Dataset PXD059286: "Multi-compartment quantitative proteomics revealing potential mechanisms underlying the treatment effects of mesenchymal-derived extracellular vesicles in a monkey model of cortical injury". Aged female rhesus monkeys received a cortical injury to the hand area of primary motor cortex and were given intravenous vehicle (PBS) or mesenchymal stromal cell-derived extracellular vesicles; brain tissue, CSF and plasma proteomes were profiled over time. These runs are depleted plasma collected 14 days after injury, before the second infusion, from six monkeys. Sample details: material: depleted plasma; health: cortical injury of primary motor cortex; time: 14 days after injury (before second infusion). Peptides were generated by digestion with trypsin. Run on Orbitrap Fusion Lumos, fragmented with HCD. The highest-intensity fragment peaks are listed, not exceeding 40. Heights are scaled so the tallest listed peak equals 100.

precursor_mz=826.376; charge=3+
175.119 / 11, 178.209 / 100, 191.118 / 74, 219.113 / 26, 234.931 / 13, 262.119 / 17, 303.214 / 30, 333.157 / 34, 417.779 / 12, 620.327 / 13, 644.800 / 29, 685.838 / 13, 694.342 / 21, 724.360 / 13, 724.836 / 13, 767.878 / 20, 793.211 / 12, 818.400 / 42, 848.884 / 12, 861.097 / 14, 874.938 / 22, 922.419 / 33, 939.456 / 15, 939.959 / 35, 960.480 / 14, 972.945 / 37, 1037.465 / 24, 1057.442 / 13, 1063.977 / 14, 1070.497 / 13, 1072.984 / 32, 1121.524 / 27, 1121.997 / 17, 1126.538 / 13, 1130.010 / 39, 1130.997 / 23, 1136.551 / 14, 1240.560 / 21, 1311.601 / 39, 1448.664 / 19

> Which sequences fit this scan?
AFNAETFTFHADMC(+57.02)TLSEKEK
Estimated probability: 0.99

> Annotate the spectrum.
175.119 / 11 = ?, 178.209 / 100 = ?, 191.118 / 74 = a2, 219.113 / 26 = b2, 234.931 / 13 = ?, 262.119 / 17 = int(FN), 303.214 / 30 = ?, 333.157 / 34 = b3, 417.779 / 12 = ?, 620.327 / 13 = y5, 644.800 / 29 = ?, 685.838 / 13 = ?, 694.342 / 21 = ?, 724.360 / 13 = ?, 724.836 / 13 = y12²⁺, 767.878 / 20 = ?, 793.211 / 12 = ?, 818.400 / 42 = ?, 848.884 / 12 = y14²⁺, 861.097 / 14 = ?, 874.938 / 22 = ?, 922.419 / 33 = y15²⁺, 939.456 / 15 = ?, 939.959 / 35 = ?, 960.480 / 14 = ?, 972.945 / 37 = y16²⁺, 1037.465 / 24 = y17²⁺, 1057.442 / 13 = ?, 1063.977 / 14 = y18-H2O²⁺, 1070.497 / 13 = ?, 1072.984 / 32 = y18²⁺, 1121.524 / 27 = ?, 1121.997 / 17 = ?, 1126.538 / 13 = ?, 1130.010 / 39 = y19²⁺, 1130.997 / 23 = ?, 1136.551 / 14 = ?, 1240.560 / 21 = y10, 1311.601 / 39 = y11, 1448.664 / 19 = y12